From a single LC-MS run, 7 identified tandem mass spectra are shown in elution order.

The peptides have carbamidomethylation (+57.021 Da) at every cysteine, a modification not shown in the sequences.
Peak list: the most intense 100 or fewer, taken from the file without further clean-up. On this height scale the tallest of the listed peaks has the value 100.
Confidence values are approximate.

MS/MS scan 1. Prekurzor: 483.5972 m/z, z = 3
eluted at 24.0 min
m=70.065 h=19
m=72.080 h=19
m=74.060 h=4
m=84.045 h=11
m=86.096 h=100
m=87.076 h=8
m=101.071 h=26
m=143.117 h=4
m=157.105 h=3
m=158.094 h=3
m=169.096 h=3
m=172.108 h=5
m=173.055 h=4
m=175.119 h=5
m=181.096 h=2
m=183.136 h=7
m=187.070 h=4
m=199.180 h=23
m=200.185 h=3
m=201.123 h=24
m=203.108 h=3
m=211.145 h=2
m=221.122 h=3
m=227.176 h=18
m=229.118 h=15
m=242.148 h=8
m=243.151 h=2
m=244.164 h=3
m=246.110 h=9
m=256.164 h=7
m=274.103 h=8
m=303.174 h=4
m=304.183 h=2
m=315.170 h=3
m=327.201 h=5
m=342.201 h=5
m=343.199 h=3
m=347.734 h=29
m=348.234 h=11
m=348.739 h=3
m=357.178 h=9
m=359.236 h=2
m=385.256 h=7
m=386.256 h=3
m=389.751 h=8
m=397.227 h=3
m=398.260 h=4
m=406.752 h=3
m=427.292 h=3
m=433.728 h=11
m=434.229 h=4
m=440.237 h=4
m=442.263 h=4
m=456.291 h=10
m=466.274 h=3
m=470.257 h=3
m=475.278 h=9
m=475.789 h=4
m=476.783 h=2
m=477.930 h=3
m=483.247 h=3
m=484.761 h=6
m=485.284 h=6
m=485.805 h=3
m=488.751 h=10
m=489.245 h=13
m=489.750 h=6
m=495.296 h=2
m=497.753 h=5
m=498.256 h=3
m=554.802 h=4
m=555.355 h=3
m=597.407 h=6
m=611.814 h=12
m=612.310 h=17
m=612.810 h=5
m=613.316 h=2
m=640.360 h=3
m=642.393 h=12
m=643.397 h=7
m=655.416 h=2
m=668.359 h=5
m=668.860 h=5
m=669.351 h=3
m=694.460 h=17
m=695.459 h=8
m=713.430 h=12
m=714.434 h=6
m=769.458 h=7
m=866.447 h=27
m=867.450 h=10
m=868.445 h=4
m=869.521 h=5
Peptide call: ILDIQPESLHQR
Match probability: 99%
Labelled peaks:
Imm-P	70.065
Imm-E-H2O	84.045
Imm-L/I	86.096
Imm-Q	101.071
y1-NH3	158.094
y1	175.119
a2	199.180
a2 13C	200.185
internal SL	201.123
b2	227.176
internal LD	229.118
internal IQ	242.148
internal IQ 13C	243.151
y2	303.174
b3	342.201
internal DIQ	357.178
y7^2	433.728
y7^2 13C	434.229
y3	440.237
internal LDIQ	470.257
parent-NH3^3	477.930
y8-H2O^2	488.751
y8-NH3^2	489.245
y8-NH3^2 13C	489.750
y8^2	497.753
y8^2 13C	498.256
y10^2	611.814
y5	640.360
y11^2	668.359
y11^2 13C	668.860
y7	866.447
y7 13C	867.450

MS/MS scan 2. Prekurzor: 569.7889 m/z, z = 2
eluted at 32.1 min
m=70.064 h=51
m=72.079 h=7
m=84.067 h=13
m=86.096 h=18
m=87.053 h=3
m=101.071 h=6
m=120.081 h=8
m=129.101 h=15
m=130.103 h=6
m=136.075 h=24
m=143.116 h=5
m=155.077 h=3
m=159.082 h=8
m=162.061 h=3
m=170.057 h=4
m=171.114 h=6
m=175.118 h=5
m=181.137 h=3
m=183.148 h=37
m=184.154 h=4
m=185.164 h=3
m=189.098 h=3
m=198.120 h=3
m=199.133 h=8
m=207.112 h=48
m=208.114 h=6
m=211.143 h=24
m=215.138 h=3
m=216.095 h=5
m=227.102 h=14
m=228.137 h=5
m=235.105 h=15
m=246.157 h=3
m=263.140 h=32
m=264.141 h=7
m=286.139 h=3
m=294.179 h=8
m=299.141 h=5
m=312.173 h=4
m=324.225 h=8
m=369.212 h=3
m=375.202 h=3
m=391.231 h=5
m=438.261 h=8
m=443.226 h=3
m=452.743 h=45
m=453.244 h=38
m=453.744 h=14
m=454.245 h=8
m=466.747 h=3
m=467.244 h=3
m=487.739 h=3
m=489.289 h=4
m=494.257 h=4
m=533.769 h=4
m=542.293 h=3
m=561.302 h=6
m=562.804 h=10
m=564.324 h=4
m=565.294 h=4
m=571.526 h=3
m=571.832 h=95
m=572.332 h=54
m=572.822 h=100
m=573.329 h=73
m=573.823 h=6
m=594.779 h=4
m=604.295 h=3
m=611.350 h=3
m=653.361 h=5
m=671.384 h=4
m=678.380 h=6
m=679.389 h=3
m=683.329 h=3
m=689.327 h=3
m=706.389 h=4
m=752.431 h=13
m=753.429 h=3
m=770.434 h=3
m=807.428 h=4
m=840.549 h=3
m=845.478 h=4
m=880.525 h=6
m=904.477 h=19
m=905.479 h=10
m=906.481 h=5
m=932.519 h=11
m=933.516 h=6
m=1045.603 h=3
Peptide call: AYPELAAEFK
Match probability: 99%
Labelled peaks:
Imm-P	70.064
Imm-L/I	86.096
Imm-F	120.081
y1-H2O	129.101
Imm-Y	136.075
a2	207.112
a2 13C	208.114
b2	235.105
y2	294.179
y8^2	452.743
y8^2 13C	453.244
y8^2 13C2	453.744
y8^2 13C3	454.245
y4	494.257
y5	565.294
y6	678.380
y6 13C	679.389
y7	807.428
y8	904.477
y8 13C	905.479
y8 13C2	906.481

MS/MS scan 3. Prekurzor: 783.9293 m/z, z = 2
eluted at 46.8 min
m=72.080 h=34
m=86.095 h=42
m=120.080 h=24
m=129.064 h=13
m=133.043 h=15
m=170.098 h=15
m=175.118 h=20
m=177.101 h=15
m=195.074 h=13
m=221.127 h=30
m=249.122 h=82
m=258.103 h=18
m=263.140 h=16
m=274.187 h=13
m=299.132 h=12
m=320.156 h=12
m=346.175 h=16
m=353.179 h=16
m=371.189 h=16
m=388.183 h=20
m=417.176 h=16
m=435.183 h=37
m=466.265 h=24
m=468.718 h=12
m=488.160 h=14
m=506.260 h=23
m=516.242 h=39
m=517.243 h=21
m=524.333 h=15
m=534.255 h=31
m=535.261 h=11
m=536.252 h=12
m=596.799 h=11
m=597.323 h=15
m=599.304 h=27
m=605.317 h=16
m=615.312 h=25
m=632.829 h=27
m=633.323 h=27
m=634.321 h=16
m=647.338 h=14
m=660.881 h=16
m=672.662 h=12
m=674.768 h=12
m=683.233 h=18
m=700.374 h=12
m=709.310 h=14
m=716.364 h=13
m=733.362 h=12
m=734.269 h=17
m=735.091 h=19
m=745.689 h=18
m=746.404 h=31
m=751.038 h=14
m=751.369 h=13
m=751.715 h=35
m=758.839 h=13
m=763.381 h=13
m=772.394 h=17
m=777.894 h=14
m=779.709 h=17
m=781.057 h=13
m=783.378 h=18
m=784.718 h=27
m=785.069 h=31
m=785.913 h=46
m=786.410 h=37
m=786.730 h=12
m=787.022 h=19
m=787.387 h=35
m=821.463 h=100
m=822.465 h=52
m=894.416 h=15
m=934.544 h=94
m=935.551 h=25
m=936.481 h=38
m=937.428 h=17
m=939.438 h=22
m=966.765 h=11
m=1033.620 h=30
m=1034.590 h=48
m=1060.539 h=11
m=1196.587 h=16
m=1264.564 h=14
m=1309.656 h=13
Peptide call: TFADVVLPAEHIVR
Match probability: 99%
Labelled peaks:
Imm-V	72.080
Imm-L/I	86.095
Imm-F	120.080
y1	175.118
a2	221.127
b2	249.122
y2	274.187
b3	320.156
b4-H2O	417.176
b4	435.183
a5	506.260
b5-H2O	516.242
b5-H2O 13C	517.243
y4	524.333
b5	534.255
b5 13C	535.261
b6-H2O	615.312
b12^2	647.338
b7	746.404
y7	821.463
y7 13C	822.465
y8	934.544
y8 13C	935.551
y9	1033.620

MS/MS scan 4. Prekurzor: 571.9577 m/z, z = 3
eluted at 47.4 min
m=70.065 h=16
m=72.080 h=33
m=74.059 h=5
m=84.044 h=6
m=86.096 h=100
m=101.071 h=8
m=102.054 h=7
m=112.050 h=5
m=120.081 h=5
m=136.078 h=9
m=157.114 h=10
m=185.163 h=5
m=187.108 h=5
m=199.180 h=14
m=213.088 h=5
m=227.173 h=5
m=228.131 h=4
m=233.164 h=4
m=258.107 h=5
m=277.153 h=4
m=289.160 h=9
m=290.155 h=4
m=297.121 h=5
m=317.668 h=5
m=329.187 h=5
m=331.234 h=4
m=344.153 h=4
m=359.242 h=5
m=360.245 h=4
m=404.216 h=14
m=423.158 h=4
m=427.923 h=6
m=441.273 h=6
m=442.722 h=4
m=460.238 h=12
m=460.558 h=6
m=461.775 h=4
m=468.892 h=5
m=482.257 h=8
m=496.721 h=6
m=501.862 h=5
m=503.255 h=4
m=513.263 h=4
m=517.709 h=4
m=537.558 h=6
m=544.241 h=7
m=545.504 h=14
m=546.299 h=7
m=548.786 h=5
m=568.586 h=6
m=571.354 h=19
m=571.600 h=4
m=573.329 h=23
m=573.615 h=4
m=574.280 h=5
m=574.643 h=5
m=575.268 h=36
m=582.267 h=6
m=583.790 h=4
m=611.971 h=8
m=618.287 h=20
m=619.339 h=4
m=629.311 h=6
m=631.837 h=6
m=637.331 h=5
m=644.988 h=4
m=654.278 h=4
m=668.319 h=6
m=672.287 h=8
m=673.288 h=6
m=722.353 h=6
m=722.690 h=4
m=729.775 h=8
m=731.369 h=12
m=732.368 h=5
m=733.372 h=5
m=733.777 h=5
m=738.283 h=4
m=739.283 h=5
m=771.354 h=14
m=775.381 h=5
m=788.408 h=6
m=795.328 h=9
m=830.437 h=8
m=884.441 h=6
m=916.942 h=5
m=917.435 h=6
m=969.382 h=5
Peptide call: EGQEVEVLVLDVDNR
Match probability: 99%
Labelled peaks:
Imm-V	72.080
Imm-E-H2O	84.044
Imm-L/I	86.096
Imm-Q	101.071
a1	102.054
y2	289.160
b3-H2O	297.121
internal VEVL	441.273
y4	503.255
y5	618.287
b6-H2O	654.278
b6	672.287
b6 13C	673.288
y6	731.369
y6 13C	732.368
b7	771.354
y7	830.437
b8	884.441

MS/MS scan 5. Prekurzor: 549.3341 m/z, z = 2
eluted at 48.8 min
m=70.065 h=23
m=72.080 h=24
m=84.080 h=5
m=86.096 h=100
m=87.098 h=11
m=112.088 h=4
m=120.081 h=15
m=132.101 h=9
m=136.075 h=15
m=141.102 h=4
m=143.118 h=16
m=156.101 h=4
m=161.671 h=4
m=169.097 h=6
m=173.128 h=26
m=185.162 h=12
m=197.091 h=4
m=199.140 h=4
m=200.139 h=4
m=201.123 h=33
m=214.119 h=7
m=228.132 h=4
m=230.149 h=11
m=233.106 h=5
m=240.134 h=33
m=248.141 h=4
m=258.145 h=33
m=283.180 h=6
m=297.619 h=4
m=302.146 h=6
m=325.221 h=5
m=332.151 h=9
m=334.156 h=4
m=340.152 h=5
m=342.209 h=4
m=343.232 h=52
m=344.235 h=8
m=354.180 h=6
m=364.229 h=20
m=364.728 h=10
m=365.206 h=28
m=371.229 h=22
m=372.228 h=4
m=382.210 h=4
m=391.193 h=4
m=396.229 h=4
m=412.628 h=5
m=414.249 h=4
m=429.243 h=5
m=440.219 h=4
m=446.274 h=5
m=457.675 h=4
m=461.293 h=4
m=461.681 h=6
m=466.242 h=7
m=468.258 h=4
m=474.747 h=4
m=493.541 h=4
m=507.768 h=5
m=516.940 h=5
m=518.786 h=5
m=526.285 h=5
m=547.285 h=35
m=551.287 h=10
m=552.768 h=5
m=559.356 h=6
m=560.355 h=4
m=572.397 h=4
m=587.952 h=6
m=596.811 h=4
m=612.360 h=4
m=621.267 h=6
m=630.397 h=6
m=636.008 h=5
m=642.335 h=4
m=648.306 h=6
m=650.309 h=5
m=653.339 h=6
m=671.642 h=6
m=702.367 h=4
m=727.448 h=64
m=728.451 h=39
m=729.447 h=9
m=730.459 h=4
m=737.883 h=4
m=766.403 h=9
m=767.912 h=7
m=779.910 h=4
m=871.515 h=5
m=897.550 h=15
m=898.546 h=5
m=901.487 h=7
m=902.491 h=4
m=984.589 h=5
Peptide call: LSGLPALLSAR
Match probability: 99%
Labelled peaks:
Imm-P	70.065
Imm-L/I	86.096
Imm-L/I 13C	87.098
Imm-R-NH3	112.088
internal PA-CO	141.102
internal PA	169.097
a2	173.128
b2	201.123
a3	230.149
b3-H2O	240.134
b3	258.145
a4	343.232
a4 13C	344.235
y7^2	364.229
y7^2 13C	364.728
b4	371.229
b4 13C	372.228
y4-NH3	429.243
y4	446.274
y5	559.356
y5 13C	560.355
y6	630.397
y7	727.448
y7 13C	728.451
y9	897.550
y9 13C	898.546
y10	984.589

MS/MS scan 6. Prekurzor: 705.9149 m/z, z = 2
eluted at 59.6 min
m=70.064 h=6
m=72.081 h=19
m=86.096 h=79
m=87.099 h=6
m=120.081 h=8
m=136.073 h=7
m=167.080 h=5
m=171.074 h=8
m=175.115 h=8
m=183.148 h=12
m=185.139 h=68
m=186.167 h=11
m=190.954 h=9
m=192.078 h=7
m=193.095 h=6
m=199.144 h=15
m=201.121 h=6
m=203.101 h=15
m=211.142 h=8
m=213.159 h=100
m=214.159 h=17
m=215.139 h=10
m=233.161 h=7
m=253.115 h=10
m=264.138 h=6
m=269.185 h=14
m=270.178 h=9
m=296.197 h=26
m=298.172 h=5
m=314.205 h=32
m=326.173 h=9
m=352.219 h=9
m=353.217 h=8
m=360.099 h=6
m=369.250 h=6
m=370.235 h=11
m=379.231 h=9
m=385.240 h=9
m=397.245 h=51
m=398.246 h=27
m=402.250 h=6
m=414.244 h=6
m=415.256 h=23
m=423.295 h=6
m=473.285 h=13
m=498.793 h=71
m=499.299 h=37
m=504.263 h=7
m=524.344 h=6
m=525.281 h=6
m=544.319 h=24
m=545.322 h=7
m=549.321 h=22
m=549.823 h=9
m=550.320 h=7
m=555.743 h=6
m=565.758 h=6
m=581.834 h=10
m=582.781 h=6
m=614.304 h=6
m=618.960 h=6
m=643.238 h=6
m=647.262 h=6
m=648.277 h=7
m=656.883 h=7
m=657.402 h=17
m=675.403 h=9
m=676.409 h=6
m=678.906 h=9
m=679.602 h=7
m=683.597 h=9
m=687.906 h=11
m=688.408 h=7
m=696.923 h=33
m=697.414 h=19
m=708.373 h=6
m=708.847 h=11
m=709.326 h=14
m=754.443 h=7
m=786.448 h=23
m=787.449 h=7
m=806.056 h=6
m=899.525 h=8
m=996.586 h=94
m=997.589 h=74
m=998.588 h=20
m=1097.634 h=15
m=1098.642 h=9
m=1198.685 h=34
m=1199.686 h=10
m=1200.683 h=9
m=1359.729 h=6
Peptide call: VLTTPLEIAANLR
Match probability: 99%
Labelled peaks:
Imm-P	70.064
Imm-V	72.081
Imm-L/I	86.096
Imm-L/I 13C	87.099
y1	175.115
b2	213.159
internal LT	215.139
b3-H2O	296.197
b3	314.205
b4-H2O	397.245
b4-H2O 13C	398.246
y3	402.250
b4	415.256
y4	473.285
y9^2	498.793
y9^2 13C	499.299
y5	544.319
y5 13C	545.322
y10^2	549.321
y10^2 13C	549.823
y10^2 13C2	550.320
y6	657.402
parent-H2O^2	696.923
parent-NH3^2	697.414
b7	754.443
y7	786.448
y7 13C	787.449
y8	899.525
y9	996.586
y9 13C	997.589
y9 13C2	998.588
y10	1097.634
y10 13C	1098.642
y11	1198.685
y11 13C	1199.686
y11 13C2	1200.683

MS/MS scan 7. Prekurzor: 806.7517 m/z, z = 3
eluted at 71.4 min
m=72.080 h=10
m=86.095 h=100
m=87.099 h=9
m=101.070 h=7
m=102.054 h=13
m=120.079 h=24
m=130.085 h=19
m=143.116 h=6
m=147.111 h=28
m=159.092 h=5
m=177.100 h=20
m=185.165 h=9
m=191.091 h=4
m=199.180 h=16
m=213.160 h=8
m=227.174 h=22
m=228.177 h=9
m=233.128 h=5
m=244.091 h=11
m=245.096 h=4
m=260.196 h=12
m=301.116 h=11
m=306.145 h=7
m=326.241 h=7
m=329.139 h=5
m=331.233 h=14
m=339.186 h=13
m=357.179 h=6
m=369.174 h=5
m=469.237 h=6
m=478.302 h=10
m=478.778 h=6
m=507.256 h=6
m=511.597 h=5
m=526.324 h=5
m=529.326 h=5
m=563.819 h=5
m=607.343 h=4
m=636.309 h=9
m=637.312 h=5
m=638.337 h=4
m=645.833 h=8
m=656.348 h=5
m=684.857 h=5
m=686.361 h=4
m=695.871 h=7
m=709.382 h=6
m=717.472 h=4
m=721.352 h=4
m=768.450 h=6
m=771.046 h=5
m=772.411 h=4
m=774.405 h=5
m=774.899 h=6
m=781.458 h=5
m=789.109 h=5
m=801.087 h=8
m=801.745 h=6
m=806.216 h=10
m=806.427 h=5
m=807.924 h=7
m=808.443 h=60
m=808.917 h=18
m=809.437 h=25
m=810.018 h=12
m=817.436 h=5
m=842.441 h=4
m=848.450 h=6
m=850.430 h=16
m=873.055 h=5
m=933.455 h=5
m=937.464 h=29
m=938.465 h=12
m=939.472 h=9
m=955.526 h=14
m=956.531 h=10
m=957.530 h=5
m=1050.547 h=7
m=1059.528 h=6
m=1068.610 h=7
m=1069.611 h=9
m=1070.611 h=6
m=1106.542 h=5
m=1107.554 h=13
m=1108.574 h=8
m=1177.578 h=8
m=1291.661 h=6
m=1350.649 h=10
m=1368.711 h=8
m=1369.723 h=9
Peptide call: LPQIEQVFIGGEGLSDQEFAIK
Match probability: 99%
Labelled peaks:
Imm-V	72.080
Imm-L/I	86.095
Imm-L/I 13C	87.099
Imm-Q	101.070
Imm-E	102.054
Imm-F	120.079
y1-NH3	130.085
y1	147.111
internal DQ	244.091
internal DQ 13C	245.096
y2	260.196
y3	331.233
y8^2	469.237
y4	478.302
y5	607.343
b6	709.382
parent-NH3^3	801.087
b7	808.443
y7	850.430
y8	937.464
y8 13C	938.465
y8 13C2	939.472
b8	955.526
b8 13C	956.531
b8 13C2	957.530
y9	1050.547
b9	1068.610
b9 13C	1069.611
b9 13C2	1070.611
y10	1107.554
y13	1350.649
b13	1368.711
b13 13C	1369.723

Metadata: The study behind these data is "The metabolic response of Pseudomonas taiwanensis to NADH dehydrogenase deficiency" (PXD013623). Sample: Pseudomonas taiwanensis. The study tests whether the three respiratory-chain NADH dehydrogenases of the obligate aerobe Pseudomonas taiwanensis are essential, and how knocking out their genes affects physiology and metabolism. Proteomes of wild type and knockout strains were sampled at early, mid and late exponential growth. Recorded for this sample: strain: VLB120; material: cells. Protease: trypsin. Analysis was carried out on 6550 iFunnel Q-TOF LC/MS.